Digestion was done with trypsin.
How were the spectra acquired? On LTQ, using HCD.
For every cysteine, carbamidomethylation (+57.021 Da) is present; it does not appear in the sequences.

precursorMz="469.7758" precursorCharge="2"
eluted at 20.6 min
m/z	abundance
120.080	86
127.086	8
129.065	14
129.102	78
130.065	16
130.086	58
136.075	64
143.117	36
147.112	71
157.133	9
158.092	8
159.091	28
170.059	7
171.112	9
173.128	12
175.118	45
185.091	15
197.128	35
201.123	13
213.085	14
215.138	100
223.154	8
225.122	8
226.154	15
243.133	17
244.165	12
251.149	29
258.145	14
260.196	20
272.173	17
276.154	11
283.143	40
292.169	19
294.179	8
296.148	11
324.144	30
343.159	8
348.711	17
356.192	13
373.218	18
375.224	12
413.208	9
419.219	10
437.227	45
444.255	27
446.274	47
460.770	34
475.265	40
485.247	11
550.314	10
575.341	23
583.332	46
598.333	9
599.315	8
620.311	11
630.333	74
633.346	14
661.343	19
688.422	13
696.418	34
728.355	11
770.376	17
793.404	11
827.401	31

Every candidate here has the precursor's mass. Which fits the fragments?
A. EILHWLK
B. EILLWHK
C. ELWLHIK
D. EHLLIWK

EILHWLK, candidate A. The b and y ions that match come to 8 for A, 6 for B, 5 for C and 2 for D.

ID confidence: 0.95
Ions assigned: 129.102 -> y1-H2O; 130.086 -> y1-NH3; 147.112 -> y1; 159.091 -> imm W; 215.138 -> a2; 225.122 -> b2-H2O; 243.133 -> b2; 260.196 -> y2; 292.169 -> y4²⁺; 348.711 -> y5²⁺; 437.227 -> int(LHW); 446.274 -> y3; 460.770 -> parent-H2O²⁺; 475.265 -> b4-H2O; 550.314 -> int(ILHW); 583.332 -> y4; 661.343 -> b5-H2O; 696.418 -> y5